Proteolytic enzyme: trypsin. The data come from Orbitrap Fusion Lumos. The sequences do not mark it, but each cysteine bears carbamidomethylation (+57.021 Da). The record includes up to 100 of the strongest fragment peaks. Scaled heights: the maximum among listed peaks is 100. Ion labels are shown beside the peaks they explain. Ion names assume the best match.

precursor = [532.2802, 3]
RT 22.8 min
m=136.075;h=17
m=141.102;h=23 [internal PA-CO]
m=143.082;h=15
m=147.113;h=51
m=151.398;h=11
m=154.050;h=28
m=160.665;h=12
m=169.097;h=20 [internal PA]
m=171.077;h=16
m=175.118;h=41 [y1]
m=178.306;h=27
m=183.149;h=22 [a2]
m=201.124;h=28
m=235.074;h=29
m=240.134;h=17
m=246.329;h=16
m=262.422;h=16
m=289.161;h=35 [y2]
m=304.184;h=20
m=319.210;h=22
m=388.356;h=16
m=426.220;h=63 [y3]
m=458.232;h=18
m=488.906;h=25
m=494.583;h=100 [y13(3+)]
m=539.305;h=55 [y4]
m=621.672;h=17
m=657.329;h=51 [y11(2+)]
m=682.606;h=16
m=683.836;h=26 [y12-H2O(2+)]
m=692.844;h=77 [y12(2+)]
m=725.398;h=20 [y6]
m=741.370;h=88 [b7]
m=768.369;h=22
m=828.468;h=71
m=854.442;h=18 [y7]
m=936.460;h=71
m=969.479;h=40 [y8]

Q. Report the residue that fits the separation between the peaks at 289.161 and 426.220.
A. Taking the difference yields 137.059, in agreement with histidine (H), residue mass 137.059.

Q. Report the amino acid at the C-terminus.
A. Arginine, written R.

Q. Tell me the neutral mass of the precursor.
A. In daltons, 1593.819, from (m/z − 1.00728) × 3.

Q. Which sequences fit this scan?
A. IPASEKDESVLHNR (99%)